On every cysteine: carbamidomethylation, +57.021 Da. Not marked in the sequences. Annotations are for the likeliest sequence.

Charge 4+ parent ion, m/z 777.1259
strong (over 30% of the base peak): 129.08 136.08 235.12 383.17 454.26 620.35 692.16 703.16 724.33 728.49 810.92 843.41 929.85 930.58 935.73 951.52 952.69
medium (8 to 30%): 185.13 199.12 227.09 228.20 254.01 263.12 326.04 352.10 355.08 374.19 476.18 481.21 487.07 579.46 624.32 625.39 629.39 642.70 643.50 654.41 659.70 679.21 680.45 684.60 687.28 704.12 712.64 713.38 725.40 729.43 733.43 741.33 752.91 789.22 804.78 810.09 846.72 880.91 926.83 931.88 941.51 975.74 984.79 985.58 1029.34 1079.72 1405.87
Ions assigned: 929.85 -> y16^2; 129.08 -> y1-H2O; 951.52 -> y8; 620.35 -> y16^3; 843.41 -> y22^3; 703.16 -> y12^2; 952.69 -> y8 isotope; 481.21 -> b4-H3PO4; 984.79 -> y17-H2O^2; 752.91 -> prec-H3PO4^4; 880.91 -> y15^2; 374.19 -> y3; 185.13 -> b2-H3PO4; 352.10 -> b3-H3PO4; 476.18 -> y8^2 or b8-H3PO4^2; 624.32 -> y5; 1079.72 -> y9; 1029.34 -> y18^2 or b18-H3PO4^2; 654.41 -> y11^2
Ranked matches:
  S[Phospho]DS[Phospho]EVNQEAKPEVKPEVKPETHINLK 99%
Monoisotopic mass: 3104.4468 Da
Error: +8.9 ppm
Intensity explained: 39%
Cleavages seen: 9 of 25
From protein: Ubiquitin-like protein SMT3 (SMT3, Q12306)
Protein's organism: Saccharomyces cerevisiae
Measured neutral mass: 3104.474 Da
Order taken from the database: S1-E4, V5-K10, E12-K14, E16-V17, P19-T21, H22-I23, N24-K26

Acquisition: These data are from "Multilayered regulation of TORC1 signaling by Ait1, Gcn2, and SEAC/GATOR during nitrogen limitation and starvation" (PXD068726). Material from Saccharomyces cerevisiae was analysed. Digested with trypsin. For these measurements the instrument was Orbitrap Fusion Lumos. Fragment tolerance: 0.5 m/z.